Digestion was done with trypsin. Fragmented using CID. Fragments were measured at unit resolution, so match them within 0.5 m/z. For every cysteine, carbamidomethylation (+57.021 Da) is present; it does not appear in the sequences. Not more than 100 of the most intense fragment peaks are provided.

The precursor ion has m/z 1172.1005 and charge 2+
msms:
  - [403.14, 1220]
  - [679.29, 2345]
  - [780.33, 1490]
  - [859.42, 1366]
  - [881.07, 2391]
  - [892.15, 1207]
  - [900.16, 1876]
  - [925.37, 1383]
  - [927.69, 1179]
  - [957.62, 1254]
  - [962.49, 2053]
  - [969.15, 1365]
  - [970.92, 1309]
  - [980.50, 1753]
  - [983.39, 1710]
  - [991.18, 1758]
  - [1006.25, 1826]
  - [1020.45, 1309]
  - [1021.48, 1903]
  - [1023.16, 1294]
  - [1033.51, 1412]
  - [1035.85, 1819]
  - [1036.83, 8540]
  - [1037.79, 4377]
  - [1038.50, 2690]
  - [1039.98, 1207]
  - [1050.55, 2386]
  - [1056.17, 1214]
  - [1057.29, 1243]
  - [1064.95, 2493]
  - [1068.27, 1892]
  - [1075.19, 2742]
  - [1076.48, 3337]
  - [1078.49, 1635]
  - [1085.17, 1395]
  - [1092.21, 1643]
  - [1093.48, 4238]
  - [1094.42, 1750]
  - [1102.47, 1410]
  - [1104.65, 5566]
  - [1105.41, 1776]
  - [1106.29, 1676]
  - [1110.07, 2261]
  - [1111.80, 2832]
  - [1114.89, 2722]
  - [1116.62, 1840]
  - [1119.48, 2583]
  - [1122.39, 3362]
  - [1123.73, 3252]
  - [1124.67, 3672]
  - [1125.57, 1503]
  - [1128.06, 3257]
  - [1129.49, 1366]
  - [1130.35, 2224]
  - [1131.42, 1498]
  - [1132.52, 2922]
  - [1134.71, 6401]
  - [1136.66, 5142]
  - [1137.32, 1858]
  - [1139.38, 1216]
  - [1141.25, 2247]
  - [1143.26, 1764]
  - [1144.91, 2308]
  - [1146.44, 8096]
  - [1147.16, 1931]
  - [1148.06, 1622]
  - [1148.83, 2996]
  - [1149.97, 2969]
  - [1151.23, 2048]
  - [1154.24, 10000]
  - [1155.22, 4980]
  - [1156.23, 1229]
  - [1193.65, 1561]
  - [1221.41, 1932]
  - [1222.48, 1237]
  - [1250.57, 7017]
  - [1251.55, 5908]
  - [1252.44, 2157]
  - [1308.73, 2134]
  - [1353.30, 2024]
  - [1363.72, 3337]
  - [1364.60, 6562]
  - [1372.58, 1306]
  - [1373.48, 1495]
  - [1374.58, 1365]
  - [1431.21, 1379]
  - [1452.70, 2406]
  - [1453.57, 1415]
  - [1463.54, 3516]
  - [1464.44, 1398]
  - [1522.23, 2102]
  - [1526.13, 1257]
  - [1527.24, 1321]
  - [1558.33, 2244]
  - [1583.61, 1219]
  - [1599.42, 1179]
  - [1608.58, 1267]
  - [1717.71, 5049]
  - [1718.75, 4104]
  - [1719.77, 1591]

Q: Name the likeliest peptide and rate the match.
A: {"YEGEFPSAVLGATQLTYLDLR": "confident"}

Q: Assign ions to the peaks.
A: {"403.14": "y3", "679.29": "y5", "780.33": "y6", "1021.48": "y8", "1122.39": "y9", "1193.65": "y10", "1250.57": "y11", "1363.72": "y12", "1717.71": "y16", "859.42": "y16 2+", "980.50": "b9", "1093.48": "b10", "1221.41": "b12", "1132.52": "b11-H2O", "1094.42": "b10 M+1", "1222.48": "b12 M+1", "1251.55": "y11 M+1", "1718.75": "y16 M+1"}

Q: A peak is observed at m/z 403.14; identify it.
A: m/z: 403.14 | Ion: y3 | Description: the last 3 residues (DLR), charge 1+

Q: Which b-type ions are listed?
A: b9, b10 and b12.